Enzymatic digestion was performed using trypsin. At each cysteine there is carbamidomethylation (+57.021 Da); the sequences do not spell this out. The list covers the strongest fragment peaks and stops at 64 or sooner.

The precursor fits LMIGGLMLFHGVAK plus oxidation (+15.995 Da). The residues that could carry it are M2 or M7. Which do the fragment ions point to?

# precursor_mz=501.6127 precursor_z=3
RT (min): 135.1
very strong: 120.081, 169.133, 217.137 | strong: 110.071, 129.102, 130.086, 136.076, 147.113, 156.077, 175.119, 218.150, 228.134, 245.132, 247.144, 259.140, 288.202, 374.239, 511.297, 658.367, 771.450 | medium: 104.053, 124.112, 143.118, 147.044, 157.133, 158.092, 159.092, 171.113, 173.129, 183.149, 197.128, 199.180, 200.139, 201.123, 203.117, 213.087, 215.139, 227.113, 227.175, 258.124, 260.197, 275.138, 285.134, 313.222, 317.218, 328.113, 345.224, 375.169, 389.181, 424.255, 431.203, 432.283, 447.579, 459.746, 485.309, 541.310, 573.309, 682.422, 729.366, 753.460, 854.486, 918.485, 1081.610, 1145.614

Take b2 at 245.132, y8^2+ at 459.746 and y11^2+ at 573.309: this evidence fits M7 and not M2. The site turns out to be M7: LMIGGLM[+15.9949]LFHGVAK.

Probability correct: 99%
Fragment assignments: {"104.053": "M immonium", "110.071": "H immonium", "120.081": "F immonium", "129.102": "y1-H2O", "130.086": "y1-NH3", "147.113": "y1", "200.139": "y2-H2O", "201.123": "y2-NH3", "217.137": "a2", "218.150": "y2", "228.134": "int(IGG)", "245.132": "b2", "317.218": "y3", "374.239": "y4", "375.169": "int(GGLM[+15.9949])", "459.746": "y8^2+", "511.297": "y5", "541.310": "y11-CH4SO^2+", "573.309": "y11^2+", "658.367": "y6", "771.450": "y7", "854.486": "y8-CH4SO", "918.485": "y8", "1081.610": "y11-CH4SO", "1145.614": "y11"}